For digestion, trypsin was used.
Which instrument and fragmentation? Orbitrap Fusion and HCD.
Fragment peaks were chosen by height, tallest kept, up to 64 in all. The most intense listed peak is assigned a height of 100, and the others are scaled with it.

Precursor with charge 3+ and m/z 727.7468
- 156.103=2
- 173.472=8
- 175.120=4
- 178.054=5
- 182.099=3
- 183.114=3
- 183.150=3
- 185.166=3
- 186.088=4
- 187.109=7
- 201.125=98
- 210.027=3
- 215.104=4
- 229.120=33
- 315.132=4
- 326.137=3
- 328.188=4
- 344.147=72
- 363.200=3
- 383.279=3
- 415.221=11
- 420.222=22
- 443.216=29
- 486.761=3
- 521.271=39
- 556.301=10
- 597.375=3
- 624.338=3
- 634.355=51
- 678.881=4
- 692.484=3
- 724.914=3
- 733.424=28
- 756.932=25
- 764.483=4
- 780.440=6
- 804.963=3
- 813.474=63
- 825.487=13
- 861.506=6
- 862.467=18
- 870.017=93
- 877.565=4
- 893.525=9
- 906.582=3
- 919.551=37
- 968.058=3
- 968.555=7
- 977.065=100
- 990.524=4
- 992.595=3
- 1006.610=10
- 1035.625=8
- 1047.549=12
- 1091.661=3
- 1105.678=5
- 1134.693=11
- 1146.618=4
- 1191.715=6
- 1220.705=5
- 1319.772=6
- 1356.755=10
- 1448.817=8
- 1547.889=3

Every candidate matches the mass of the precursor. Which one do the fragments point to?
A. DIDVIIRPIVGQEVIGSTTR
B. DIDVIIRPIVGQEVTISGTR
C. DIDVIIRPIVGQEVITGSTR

C, namely DIDVIIRPIVGQEVITGSTR.

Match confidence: 0.99
Assigned peaks: 175.120 y1, 186.088 GQ internal, 187.109 DV-CO internal, 201.125 a2, 215.104 DV internal, 229.120 b2, 315.132 GQE internal, 326.137 b3-H2O, 328.188 IDV internal, 344.147 b3, 363.200 y3, 383.279 IIR internal, 415.221 a4, 420.222 y4, 443.216 b4, 486.761 y9-H2O^2, 521.271 y5, 556.301 b5, 624.338 PIVGQE internal, 634.355 y6, 678.881 y13^2, 724.914 b13^2, 733.424 y7, 756.932 y14^2, 804.963 y15-NH3^2, 813.474 y15^2, 825.487 b7, 861.506 y16-NH3^2, 862.467 y8, 870.017 y16^2, 919.551 y17^2, 968.058 y18-H2O^2, 968.555 y18-NH3^2, 977.065 y18^2, 990.524 y9, 1035.625 b9, 1047.549 y10, 1134.693 b10, 1146.618 y11, 1191.715 b11, 1319.772 b12, 1356.755 y13, 1448.817 b13, 1547.889 b14